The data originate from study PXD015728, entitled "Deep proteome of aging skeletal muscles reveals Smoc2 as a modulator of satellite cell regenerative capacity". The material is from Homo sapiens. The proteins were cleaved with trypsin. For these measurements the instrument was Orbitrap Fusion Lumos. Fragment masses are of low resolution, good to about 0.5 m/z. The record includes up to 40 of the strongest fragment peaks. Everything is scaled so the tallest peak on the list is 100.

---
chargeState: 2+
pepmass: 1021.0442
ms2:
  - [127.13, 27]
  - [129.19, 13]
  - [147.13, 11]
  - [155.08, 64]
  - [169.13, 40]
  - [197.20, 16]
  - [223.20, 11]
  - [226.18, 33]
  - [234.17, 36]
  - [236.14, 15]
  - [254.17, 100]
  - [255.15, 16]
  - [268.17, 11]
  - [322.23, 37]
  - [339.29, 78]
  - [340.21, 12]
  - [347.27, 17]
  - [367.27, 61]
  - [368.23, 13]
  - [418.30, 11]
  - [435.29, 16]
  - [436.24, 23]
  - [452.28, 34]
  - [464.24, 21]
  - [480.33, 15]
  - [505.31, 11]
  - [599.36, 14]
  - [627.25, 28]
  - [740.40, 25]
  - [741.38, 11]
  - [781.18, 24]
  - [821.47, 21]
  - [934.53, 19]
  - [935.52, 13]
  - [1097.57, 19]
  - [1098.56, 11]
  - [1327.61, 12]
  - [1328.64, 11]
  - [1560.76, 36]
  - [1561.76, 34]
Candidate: VLPGEREERPPTLSASFR (60%)
Labelled peaks:
y2: 322.23
a4: 339.29
b4: 367.27
b4 isotope: 368.23
y4: 480.33
y7 or b7: 781.18